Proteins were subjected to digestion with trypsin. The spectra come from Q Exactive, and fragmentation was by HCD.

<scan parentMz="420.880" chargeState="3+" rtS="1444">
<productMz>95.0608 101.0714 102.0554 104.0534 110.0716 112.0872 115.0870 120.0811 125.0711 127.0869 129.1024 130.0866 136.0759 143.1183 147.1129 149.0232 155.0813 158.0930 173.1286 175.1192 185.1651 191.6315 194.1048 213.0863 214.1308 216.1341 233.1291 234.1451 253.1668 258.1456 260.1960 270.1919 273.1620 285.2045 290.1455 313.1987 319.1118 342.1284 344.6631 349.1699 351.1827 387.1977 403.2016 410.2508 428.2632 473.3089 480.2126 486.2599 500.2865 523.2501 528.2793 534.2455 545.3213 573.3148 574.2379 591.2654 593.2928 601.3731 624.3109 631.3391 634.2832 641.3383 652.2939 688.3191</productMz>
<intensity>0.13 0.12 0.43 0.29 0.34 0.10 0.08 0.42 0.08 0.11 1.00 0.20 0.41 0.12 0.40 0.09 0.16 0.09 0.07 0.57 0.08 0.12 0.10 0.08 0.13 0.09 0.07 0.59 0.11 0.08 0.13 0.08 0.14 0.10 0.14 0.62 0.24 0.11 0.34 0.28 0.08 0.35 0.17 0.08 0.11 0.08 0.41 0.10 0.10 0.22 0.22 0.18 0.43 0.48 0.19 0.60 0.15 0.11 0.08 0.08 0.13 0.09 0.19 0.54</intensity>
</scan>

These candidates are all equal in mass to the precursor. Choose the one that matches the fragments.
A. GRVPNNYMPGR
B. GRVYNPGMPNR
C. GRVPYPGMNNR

Selected: C, GRVPYPGMNNR. Match counts for b and y ions: 4 for A, 3 for B and 10 for C.

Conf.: confident, 99%
Peak assignments: 104.0534 immonium M | 112.0872 immonium R-NH3 | 136.0759 immonium Y | 158.0930 y1-NH3 | 175.1192 y1 | 214.1308 b2 | 285.2045 a3 | 313.1987 b3 | 344.6631 y6^2 | 403.2016 y3 | 410.2508 b4 | 534.2455 y4 | 545.3213 a5 | 573.3148 b5 | 574.2379 y5-NH3 | 591.2654 y5 | 688.3191 y6